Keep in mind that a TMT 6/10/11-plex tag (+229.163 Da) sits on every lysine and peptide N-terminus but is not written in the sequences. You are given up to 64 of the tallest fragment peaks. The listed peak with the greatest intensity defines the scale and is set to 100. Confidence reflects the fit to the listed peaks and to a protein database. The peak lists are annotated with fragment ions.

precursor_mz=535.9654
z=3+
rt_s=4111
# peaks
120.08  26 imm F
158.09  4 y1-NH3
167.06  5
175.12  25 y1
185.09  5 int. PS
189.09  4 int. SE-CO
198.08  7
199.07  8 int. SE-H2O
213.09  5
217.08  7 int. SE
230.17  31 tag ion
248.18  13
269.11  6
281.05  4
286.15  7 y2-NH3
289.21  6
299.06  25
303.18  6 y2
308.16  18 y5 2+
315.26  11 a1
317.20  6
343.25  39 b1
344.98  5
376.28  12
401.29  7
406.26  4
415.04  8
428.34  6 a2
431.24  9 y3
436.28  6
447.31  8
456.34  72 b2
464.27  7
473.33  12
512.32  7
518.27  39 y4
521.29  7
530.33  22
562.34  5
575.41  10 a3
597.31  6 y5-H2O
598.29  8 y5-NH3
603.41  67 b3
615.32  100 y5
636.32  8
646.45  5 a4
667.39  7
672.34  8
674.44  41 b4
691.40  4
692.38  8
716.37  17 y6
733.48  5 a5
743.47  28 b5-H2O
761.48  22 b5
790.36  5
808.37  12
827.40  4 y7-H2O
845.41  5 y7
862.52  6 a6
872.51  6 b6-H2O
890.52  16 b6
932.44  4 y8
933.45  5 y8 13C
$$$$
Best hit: LLFASETPSQQR 99%
Formula: C68[13C]4H117N18[15N]O22 | Monoisotopic mass: 1604.8725 Da | Intensity explained: 74% | Backbone bonds with an ion: 11 of 11 | Precursor neutral mass: 1604.874 Da | Residues whose order the peaks leave open: none

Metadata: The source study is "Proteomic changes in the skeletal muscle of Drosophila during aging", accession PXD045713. Source organism: Drosophila melanogaster. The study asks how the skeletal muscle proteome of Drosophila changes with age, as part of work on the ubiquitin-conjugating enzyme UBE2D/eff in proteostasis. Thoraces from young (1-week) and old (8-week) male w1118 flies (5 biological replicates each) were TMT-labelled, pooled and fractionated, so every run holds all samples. The proteins had been digested by trypsin. Instrument and fragmentation method: Orbitrap Fusion, HCD.